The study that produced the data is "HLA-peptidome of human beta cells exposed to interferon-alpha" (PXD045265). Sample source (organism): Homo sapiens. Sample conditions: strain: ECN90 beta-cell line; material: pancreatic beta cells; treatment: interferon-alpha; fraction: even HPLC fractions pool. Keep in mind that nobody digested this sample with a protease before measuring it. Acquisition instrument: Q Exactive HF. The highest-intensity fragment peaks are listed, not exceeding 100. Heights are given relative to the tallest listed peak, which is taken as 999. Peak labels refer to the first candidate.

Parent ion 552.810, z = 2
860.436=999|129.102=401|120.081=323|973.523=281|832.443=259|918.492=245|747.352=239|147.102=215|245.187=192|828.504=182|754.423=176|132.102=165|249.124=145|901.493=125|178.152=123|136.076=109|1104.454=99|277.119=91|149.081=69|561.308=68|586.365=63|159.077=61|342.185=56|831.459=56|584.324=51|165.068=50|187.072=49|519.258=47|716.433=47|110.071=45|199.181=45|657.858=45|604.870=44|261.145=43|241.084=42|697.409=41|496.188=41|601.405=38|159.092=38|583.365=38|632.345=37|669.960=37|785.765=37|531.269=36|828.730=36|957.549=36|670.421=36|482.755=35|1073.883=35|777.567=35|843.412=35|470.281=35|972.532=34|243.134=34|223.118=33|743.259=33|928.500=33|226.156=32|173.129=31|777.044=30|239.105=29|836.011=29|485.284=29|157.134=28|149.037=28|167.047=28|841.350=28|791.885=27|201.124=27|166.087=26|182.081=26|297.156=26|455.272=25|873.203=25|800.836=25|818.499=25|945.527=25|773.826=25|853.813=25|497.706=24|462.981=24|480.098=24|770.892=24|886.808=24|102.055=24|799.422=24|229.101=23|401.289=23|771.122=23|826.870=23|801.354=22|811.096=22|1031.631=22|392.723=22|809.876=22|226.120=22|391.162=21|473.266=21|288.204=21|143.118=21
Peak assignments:
132.10	y1 +L
245.19	y2 +L
586.37	y5 +PMI
828.50	y7 +NK
957.55	y8 +E
277.12	b2 +FE
391.16	b3 +N
519.26	b4 +K
747.35	b6 +PM
860.44	b7 +I
973.52	b8 +L
843.41	b7-NH3
249.12	a2
832.44	a7
945.53	a8
342.19	PMI internal
455.27	PMIL internal
470.28	KPMI internal
102.06	immonium E
120.08	immonium F
First choice: FENKPMILL
Assignment confidence: very strong
Close rivals: none close
Mods: none
Monoisotopic mass: 1103.6049 Da
Explained intensity: 46%
Cleavages seen: 7 of 8
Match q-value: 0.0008
Observed mass: 1103.605 Da